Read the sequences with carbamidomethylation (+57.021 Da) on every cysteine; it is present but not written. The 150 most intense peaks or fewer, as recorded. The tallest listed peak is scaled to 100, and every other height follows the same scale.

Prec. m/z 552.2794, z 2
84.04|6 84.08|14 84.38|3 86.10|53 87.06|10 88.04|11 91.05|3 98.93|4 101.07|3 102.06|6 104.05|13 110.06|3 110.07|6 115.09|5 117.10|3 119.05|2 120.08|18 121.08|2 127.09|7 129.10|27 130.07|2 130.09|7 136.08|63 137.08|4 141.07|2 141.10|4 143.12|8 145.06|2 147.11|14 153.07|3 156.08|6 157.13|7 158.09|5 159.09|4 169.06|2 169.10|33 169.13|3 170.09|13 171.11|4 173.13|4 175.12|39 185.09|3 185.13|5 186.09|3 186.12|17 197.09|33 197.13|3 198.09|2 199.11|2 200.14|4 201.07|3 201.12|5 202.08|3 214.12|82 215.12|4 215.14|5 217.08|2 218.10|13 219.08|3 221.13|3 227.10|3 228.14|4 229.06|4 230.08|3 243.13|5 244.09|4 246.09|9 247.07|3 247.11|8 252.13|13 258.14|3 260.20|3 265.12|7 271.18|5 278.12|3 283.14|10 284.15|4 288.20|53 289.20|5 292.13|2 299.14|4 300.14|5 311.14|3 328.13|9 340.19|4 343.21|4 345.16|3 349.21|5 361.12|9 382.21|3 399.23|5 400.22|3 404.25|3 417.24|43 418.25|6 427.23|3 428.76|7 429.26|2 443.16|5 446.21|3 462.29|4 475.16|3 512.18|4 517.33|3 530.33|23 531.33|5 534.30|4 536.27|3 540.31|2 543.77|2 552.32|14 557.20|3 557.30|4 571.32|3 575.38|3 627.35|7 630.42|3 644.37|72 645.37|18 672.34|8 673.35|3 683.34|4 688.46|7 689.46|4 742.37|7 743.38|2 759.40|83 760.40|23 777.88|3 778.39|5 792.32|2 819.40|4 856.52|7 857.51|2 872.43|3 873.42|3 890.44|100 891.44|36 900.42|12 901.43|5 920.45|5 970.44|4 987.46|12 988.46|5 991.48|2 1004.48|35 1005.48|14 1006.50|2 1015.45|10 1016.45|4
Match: VNMDNIEIR
Match probability: 99%
Calculated monoisotopic mass: 1102.5441 Da
Precursor error: +0.1 ppm
From protein: Uncharacterized protein (PBR_1497, D8DTR3)
Protein positions: 744-752
Protein's organism: Segatella baroniae
Peaks accounted for:
| m/z | ion |
|---|---|
| 84.04 | Imm-E-18 |
| 86.10 | Imm-L/I |
| 87.06 | Imm-N |
| 88.04 | Imm-D |
| 102.06 | Imm-E |
| 104.05 | Imm-M |
| 158.09 | y1-17 |
| 175.12 | y1 |
| 186.12 | a2 |
| 197.09 | b2-17 |
| 200.14 | int. NI-28 |
| 214.12 | b2 |
| 215.12 | b2+i |
| 218.10 | int. NM-28 |
| 219.08 | int. MD-28 |
| 228.14 | int. NI |
| 230.08 | int. DN |
| 243.13 | int. IE |
| 246.09 | int. NM |
| 247.07 | int. MD |
| 271.18 | y2-17 |
| 288.20 | y2 |
| 289.20 | y2+i |
| 328.13 | b3-17 |
| 345.16 | b3 |
| 361.12 | int. NMD |
| 399.23 | y3-18 |
| 400.22 | y3-17 |
| 417.24 | y3 |
| 418.25 | y3+i |
| 443.16 | b4-17 |
| 475.16 | int. NMDN |
| 530.33 | y4 |
| 531.33 | y4+i |
| 543.77 | precursor-17^2 |
| 557.20 | b5-17 |
| 627.35 | y5-17 |
| 644.37 | y5 |
| 645.37 | y5+i |
| 742.37 | y6-17 |
| 743.38 | y6-17+i |
| 759.40 | y6 |
| 760.40 | y6+i |
| 872.43 | y7-18 |
| 873.42 | y7-17 |
| 890.44 | y7 |
| 891.44 | y7+i |
| 987.46 | y8-17 |
| 988.46 | y8-17+i |
| 1004.48 | y8 |
| 1005.48 | y8+i |

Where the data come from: The sample comes from Segatella baroniae B14. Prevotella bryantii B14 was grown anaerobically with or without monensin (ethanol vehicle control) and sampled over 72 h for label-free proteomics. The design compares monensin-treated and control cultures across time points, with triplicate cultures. Sample conditions: strain: B14; material: cells; medium: M2-B. Enzymatic digestion was performed using trypsin. Spectra were recorded on Q Exactive HF using HCD fragmentation.